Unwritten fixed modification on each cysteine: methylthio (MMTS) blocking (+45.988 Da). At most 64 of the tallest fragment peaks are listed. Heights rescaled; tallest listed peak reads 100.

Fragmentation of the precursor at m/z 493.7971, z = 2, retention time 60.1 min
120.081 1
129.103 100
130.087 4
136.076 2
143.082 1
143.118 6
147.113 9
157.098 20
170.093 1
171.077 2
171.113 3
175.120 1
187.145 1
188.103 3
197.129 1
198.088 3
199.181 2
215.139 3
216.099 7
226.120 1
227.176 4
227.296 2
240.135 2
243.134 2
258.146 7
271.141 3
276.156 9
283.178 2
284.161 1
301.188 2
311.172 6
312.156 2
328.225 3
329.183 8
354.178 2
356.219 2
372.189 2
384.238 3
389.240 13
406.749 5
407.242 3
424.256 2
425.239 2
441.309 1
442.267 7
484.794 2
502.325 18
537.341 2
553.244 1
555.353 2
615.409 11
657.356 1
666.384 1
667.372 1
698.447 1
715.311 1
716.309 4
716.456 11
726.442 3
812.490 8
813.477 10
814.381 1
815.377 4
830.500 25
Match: GVNTILLEK
Est. probability: 99%
Alternatives: n/a
Chemical formula: C44H79N11O14
Calculated mass: 985.5808 Da
Precursor error: -1.2 ppm
Bonds covered: 7 of 8
Observed mass: 985.580 Da
Order taken from the database: G1-V2
Peak identities: 129.103 a2, 130.087 y1-NH3, 147.113 y1, 157.098 b2, 187.145 internal TI-CO, 188.103 internal NT-CO, 197.129 internal TI-H2O, 198.088 internal NT-H2O, 199.181 internal IL-CO, 215.139 internal TI, 216.099 internal NT, 227.176 internal IL, 243.134 internal LE, 258.146 y2-H2O, 271.141 b3, 276.156 y2, 311.172 internal NTI-H2O, 328.225 internal TIL, 329.183 internal NTI, 354.178 b4-H2O, 356.219 internal LLE, 372.189 b4, 389.240 y3, 406.749 y7-H2O++, 407.242 y7-NH3++, 441.309 internal TILL, 442.267 internal NTIL, 484.794 prec-H2O++, 502.325 y4, 615.409 y5, 698.447 y6-H2O, 716.456 y6, 812.490 y7-H2O, 813.477 y7-NH3, 830.500 y7

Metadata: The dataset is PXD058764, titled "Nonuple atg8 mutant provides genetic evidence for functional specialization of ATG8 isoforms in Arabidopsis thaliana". Sample source (organism): Arabidopsis thaliana. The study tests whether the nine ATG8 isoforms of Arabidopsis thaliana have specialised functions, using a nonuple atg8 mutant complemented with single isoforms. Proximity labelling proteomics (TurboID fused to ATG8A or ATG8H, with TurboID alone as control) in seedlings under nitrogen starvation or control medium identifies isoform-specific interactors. The proteins were cleaved with trypsin. Acquisition: HCD on Orbitrap Exploris 480.